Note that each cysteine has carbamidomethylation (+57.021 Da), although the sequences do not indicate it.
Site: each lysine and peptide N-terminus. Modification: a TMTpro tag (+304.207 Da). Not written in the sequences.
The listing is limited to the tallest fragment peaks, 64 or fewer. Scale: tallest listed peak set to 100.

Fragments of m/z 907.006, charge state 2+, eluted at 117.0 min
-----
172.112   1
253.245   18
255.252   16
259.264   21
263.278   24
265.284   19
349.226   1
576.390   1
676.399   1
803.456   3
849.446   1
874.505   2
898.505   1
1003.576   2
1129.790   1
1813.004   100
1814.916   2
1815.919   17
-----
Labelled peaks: 803.46: b(5); 874.51: b(6); 898.51: prec-NH3^2; 1813.00: prec
Candidate sequences:
1. DAIAQAEMDLK	toss-up

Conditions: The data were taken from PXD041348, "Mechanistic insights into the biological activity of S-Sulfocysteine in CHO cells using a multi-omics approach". Species sampled: Cricetulus griseus. Sample conditions: run type: fraction series; strain: CHO-K1 GS; material: cells; extract: tryptic peptides, high pH reversed-phase fraction; fraction: fraction 2. Digestion enzyme: trypsin. Instrument for these spectra: timsTOF Pro.